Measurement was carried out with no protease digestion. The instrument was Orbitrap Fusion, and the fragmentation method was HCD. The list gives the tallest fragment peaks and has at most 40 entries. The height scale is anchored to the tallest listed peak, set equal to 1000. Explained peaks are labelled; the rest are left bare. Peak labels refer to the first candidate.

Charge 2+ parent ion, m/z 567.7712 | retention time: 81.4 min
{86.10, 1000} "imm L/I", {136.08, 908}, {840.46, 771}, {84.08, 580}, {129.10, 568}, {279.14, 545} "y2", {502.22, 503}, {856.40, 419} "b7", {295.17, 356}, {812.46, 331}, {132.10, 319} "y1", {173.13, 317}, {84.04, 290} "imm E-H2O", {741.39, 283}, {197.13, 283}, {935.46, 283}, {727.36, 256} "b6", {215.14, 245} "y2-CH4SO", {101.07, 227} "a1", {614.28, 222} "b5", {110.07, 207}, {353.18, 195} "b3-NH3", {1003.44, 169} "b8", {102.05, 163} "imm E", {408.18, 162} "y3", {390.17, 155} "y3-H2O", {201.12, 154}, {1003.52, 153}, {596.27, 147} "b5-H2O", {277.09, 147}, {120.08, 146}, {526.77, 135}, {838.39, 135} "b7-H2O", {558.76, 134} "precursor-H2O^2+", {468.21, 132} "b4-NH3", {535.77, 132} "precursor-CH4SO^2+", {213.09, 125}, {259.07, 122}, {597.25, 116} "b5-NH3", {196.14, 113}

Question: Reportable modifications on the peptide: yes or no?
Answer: Yes, record oxidation on M8.

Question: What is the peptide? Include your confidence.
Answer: QLQDELEM[Oxidation]L
How sure: 0.99

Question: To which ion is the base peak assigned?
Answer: m/z 86.10 is labelled imm L/I, which refers to the immonium ion of leucine or isoleucine.

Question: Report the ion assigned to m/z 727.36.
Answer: That's b6 at m/z 727.36, in other words the first 6 residues (QLQDEL), charge 1+.

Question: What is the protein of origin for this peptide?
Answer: 26S proteasome non-ATPase regulatory subunit 2 (PSMD2, Q13200), residues 51 to 59.

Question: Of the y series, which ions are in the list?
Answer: y1, y2 and y3.